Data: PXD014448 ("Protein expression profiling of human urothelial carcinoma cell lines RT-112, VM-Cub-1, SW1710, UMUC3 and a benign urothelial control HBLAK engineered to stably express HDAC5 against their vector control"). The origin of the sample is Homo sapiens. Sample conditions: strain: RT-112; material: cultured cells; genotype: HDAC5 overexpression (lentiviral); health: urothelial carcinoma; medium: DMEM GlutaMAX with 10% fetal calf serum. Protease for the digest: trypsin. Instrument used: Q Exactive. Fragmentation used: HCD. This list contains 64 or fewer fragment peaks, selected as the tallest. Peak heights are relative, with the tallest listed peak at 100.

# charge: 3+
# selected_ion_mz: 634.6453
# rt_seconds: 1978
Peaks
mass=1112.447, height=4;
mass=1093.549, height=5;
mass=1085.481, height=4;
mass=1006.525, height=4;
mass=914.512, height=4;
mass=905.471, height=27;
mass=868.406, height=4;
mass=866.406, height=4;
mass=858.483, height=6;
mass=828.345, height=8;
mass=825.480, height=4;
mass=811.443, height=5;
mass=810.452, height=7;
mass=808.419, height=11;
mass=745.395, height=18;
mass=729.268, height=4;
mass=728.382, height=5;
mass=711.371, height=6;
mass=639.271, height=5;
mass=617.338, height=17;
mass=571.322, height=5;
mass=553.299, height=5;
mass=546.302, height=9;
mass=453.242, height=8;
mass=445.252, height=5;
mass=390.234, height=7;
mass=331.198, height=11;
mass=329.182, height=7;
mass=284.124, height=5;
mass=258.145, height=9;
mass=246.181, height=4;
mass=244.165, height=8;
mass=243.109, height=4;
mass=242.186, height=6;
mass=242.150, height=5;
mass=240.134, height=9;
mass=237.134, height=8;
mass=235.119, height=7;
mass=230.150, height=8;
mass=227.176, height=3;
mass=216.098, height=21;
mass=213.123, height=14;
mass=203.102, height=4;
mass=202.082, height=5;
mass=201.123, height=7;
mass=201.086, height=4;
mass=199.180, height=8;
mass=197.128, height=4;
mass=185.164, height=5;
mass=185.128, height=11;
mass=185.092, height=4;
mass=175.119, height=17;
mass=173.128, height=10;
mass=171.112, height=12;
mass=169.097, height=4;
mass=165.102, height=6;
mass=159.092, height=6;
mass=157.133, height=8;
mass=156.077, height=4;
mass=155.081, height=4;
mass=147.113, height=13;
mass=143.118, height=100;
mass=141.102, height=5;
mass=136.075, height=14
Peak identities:
- 136.075: immonium Y
- 143.118: a1
- 147.113: y1
- 171.112: b1
- 173.128: internal SL-28
- 185.092: internal PS
- 201.123: internal SL
- 230.150: a2
- 240.134: b2-18
- 246.181: y2
- 258.145: b2
- 390.234: y4
- 453.242: y9^2
- 553.299: y5
- 711.371: y7
- 808.419: y8
- 866.406: y17^2
- 905.471: y9
- 1006.525: y10
- 1093.549: y11
Interpretation: [Carbamidomethyl]-LSLEGDHSTPPSAYGSVK (fairly high, 90%)
PTMs: carbamidomethylation on the N-terminus
Theoretical neutral mass: 1900.9167 Da
Matched intensity: 46%
Bonds covered: 11 of 17
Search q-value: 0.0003
Precursor neutral mass: 1900.914 Da